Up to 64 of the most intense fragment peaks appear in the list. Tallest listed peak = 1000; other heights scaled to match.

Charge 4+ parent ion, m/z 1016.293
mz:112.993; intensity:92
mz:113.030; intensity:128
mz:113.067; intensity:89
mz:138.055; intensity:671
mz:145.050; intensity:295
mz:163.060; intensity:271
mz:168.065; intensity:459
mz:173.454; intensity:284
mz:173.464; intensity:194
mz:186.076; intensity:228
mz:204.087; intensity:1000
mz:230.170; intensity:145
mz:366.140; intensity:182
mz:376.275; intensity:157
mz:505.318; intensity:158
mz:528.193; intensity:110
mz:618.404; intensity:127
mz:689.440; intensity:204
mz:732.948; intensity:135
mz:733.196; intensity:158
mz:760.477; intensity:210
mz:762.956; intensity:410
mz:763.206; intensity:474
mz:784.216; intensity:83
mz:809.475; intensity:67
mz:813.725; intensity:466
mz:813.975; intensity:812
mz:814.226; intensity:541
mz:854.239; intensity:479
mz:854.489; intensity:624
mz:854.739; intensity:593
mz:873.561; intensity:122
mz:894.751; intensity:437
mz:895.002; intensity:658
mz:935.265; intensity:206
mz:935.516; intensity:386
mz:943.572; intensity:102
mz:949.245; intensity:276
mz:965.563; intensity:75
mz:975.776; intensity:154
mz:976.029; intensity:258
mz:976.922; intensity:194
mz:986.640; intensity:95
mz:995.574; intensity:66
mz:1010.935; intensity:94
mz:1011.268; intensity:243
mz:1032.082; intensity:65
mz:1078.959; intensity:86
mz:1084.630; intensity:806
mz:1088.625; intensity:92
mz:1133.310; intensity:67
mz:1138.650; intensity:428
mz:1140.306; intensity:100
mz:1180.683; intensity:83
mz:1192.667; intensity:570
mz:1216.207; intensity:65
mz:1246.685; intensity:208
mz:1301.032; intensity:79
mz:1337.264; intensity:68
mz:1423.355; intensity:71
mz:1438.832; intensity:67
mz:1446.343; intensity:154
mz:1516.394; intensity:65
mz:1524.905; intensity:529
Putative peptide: [TMT6plex]-NLEK[TMT6plex]N[Glycan:HexNAc2Hex5]STK[TMT6plex]QEILAALEK[TMT6plex]
Match confidence: 0.90
Elemental formula: C161[13C]16H301N29[15N]4O72; Backbone bonds with an ion: 7 of 16; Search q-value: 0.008; Protein match: Prosaposin (PSAP, P07602); Protein's organism: Homo sapiens; Neutral mass: 4061.143 Da; Order not shown by the fragments: N1-E10
Fragment matches:
- y1 +K[TMT6plex], 376.28
- y2 +E, 505.32
- y3 +L, 618.40
- y4 +A, 689.44
- y5 +A, 760.48
- y6 +L, 873.56
- y7 +I, 986.64
- HexNAc fragment, 138.06
- HexNAc-2H2O, 168.07
- HexNAc-H2O, 186.08
- HexNAc, 204.09
- HexHexNAc, 366.14
- Hex2HexNAc, 528.19
- Y1++++, 762.96
- Y2++++, 813.73
- Y3++++, 854.24
- Y4++++, 894.75
- Y5++++, 935.27
- Y0+++, 949.25
- Y2+++, 1084.63
- Y3+++, 1138.65
- Y4+++, 1192.67
- Y5+++, 1246.69
- Y0++, 1423.36
- Y1++, 1524.91
- intact tag, 230.17
- Y1++++ isotope, 763.21
- Y2++++ isotope, 813.98
- Y2++++ 2nd isotope, 814.23
- Y3++++ isotope, 854.49
- Y3++++ 2nd isotope, 854.74
- Y4++++ isotope, 895.00
- Y5++++ isotope, 935.52

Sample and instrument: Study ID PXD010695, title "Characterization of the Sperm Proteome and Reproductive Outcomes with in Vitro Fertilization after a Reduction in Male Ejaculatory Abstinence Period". Origin (species): Homo sapiens. Protein digestion was performed with trypsin. Instrument: Orbitrap Fusion; fragmentation: HCD.